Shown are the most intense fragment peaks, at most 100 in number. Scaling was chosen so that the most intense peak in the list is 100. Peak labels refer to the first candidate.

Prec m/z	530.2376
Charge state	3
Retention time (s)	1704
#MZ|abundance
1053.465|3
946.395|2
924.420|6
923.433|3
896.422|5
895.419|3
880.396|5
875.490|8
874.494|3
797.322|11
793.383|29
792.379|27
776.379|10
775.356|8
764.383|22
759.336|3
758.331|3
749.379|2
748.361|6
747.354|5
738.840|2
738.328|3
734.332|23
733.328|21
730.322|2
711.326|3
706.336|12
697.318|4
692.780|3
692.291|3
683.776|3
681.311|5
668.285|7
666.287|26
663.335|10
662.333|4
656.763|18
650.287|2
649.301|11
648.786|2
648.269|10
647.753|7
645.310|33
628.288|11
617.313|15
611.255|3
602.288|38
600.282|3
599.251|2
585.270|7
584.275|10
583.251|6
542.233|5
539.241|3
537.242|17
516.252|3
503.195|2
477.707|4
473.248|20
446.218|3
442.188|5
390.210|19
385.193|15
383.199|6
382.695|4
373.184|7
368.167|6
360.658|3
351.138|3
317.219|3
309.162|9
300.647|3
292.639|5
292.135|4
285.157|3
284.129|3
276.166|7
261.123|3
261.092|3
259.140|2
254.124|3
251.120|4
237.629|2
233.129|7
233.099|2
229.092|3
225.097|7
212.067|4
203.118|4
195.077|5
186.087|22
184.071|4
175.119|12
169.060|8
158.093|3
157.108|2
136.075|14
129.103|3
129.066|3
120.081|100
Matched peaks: 175.119 -> y1 +R, 276.166 -> y2 +T, 390.210 -> y3 +N, 537.242 -> y4 +M[+15.9949], 666.287 -> y5 +E, 797.322 -> y6 +M, 229.092 -> b2 +NN, 385.193 -> b3 +R, 645.310 -> b5 +PY, 792.379 -> b6 +F, 157.108 -> y1-H2O, 158.093 -> y1-NH3, 259.140 -> y2-NH3, 373.184 -> y3-NH3, 473.248 -> y4-CH4SO, 602.288 -> y5-CH4SO, 733.328 -> y6-CH4SO, 880.396 -> y7-CH4SO, 212.067 -> b2-NH3, 368.167 -> b3-NH3, 628.288 -> b5-NH3, 775.356 -> b6-NH3, 617.313 -> a5, 764.383 -> a6, 120.081 -> immonium F, 136.075 -> immonium Y
Top candidate: NNRPYFMEM[+15.9949]NTR
Confidence in the match: 99%
Lower-ranked matches: none found
Formula: C66H101N21O21S2
Theoretical neutral mass: 1587.6922 Da
Matched intensity: 52%
Bond coverage: 9 of 11

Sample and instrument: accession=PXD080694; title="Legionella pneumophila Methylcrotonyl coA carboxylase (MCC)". The study's record names Legionella pneumophila subsp. pneumophila and Legionella pneumophila subsp. pneumophila str. Philadelphia 1. Endogenous methylcrotonyl-CoA carboxylase from Legionella pneumophila was purified by affinity chromatography and resolved by SDS-PAGE. Excised gel bands were analysed by mass spectrometry to confirm the protein components identified in the cryo-EM structure. Experimental condition: strain: Philadelphia 1 (ATCC 33152); extract: StrepXT affinity purification, SDS-PAGE gel band. Enzyme used for proteolysis: trypsin. Data acquired on Orbitrap Exploris 240.